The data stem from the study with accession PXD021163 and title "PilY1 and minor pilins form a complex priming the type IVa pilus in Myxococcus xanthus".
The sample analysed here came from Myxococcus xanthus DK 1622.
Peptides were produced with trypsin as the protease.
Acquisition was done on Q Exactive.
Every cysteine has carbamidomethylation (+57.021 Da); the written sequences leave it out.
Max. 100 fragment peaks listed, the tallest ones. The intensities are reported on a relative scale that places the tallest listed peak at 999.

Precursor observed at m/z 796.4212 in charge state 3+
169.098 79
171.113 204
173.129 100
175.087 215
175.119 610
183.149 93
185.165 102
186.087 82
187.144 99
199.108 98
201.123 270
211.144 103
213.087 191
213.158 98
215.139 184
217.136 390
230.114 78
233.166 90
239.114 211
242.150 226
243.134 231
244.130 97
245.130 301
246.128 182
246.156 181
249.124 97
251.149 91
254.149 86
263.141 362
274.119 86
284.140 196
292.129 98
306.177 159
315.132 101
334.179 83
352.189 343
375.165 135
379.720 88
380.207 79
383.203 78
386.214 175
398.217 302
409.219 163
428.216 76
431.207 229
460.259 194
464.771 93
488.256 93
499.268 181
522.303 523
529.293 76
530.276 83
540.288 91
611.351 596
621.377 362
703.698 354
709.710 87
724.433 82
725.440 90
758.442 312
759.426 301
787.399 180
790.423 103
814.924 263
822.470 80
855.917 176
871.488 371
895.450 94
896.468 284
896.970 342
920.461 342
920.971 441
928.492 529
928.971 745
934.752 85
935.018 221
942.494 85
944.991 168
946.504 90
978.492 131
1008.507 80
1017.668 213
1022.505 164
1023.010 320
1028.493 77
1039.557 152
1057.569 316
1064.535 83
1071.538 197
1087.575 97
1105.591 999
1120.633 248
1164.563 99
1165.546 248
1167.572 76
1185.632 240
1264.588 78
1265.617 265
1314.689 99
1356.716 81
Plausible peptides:
1) FLHTFLGGSLEQEGLHVLYAR (99%)
Elemental formula: C111H167N29O30; Error: -0.7 ppm; Source protein: Response regulator (MXAN_7024, Q1CWT6); Residues: 150-170; Species: Myxococcus xanthus
Peaks accounted for:
* 175.119 = y1
* 233.166 = a2
* 246.156 = y2
* 315.132 = internal QEG
* 379.720 = y6 2+
* 380.207 = b6 2+
* 398.217 = b3
* 409.219 = y3
* 428.216 = internal QEGL
* 464.771 = y8 2+
* 499.268 = b4
* 522.303 = y4
* 529.293 = y9 2+
* 621.377 = y5
* 758.442 = y6
* 759.426 = b6
* 790.423 = precursor-H2O 3+
* 814.924 = y15 2+
* 942.494 = b9-H2O
* 944.991 = y17 2+
* 1039.557 = y9-H2O
* 1057.569 = y9
* 1071.538 = b19 2+
* 1185.632 = y10
* 1314.689 = y11